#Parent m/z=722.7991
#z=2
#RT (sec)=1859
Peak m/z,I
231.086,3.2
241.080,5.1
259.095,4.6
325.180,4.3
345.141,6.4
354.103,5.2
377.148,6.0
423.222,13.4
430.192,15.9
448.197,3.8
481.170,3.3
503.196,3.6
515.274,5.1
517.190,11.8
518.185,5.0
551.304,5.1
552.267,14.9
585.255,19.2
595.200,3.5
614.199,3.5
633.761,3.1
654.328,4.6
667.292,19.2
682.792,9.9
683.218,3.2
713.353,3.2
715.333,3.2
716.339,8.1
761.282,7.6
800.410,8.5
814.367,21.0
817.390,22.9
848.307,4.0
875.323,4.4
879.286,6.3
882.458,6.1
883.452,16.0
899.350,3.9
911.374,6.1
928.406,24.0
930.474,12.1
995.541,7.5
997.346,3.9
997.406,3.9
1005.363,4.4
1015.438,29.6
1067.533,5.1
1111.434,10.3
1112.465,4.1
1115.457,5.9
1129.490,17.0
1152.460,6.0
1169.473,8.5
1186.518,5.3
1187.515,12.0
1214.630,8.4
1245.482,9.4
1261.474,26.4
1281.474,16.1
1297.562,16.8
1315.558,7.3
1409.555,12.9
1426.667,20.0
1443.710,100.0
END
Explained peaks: 423.222 = y3+ +FEK | 552.267 = y4+ +E | 667.292 = y5+ +D | 814.367 = y6+ +F | 928.406 = y7+ +N | 1015.438 = y8+ +S | 1129.490 = y9+ +N | 1186.518 = y10+ +G | 1315.558 = y11+ +E | 259.095 = b2+ +(+42.01)-SE | 517.190 = b5+ +GNS | 911.374 = y7-NH3+ | 1112.465 = y9-NH3+ | 1169.473 = y10-NH3+ | 241.080 = b2-H2O+ | 614.199 = b6-NH3+ | 761.282 = b7-NH3+ | 875.323 = b8-H2O+ | 1005.363 = b9-NH3+ | 1281.474 = b11-NH3+ | 377.148 = internal-NFD
Candidate peptides:
1) (+42.01)-SEGNSNFDEFEK - 99%
Chemical formula: C61H85N15O26 | Calculated mass: 1443.5790 Da | Share of listed intensity explained: 34% | Bonds covered: 9 of 11 | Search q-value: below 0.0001 | Protein: Uncharacterized protein (SAMN05444388_101399, A0A1M6R1M9) | Residues: 2-13 | Species: Flavobacterium johnsoniae | Order not shown by the fragments: F10-K12

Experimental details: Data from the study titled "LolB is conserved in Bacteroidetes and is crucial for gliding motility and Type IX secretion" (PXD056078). Organism(s): Flavobacterium johnsoniae. Digestion protease: trypsin. Mass spectrometer: timsTOF Pro.